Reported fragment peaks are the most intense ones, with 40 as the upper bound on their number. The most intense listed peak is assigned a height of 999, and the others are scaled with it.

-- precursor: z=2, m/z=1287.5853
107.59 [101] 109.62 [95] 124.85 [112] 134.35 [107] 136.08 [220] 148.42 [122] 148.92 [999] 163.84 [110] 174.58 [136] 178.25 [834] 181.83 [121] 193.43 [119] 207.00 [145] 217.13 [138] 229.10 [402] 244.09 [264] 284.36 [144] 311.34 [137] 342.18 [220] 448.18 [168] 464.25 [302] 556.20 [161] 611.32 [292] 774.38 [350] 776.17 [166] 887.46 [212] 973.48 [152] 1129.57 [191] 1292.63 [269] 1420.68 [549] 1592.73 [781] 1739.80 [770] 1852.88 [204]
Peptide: QDYSPMLFGDQYNQLYFTSTR (prob. 0.99)
Mods: none
Calculated mass: 2573.1533 Da
Precursor error: +1.1 ppm
Matched intensity: 57%
Assigned peaks: Imm-Y (136.08), internal PM (229.10), b2+ (244.09), internal PML (342.18), internal FGDQ (448.18), y4+ (464.25), y5+ (611.32), y6+ (774.38), y7+ (887.46), y9+ (1129.57), y10+ (1292.63), y11+ (1420.68), y13+ (1592.73), y14+ (1739.80), y15+ (1852.88)

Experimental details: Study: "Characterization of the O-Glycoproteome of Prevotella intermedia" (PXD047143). The sample was prepared from Prevotella intermedia ATCC 25611 = DSM 20706. Proteins were proteolysed with trypsin. The peptides were measured on Orbitrap Fusion Lumos.